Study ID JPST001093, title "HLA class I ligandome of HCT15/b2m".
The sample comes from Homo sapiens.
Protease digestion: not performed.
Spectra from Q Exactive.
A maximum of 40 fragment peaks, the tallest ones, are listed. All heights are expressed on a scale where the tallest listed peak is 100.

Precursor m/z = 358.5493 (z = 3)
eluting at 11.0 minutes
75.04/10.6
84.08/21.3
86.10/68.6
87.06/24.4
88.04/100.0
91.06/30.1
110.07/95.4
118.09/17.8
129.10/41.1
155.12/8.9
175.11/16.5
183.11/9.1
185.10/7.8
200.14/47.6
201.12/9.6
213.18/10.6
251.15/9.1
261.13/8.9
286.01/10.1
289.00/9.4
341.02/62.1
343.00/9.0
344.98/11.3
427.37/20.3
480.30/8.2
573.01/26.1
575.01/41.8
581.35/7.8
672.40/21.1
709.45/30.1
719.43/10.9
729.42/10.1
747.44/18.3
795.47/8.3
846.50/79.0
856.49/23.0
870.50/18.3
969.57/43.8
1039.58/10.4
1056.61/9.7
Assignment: NIHKRIHGV (confidence 99%)
Backbone bonds with an ion: 6 of 8; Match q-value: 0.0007
Assignments: 84.08 is immonium K-NH3, 86.10 is immonium L/I, 87.06 is a1+, 110.07 is immonium H, 118.09 is y1+, 175.11 is y2+, 200.14 is a2+, 480.30 is y8++, 581.35 is y5+, 709.45 is y6+, 846.50 is y7+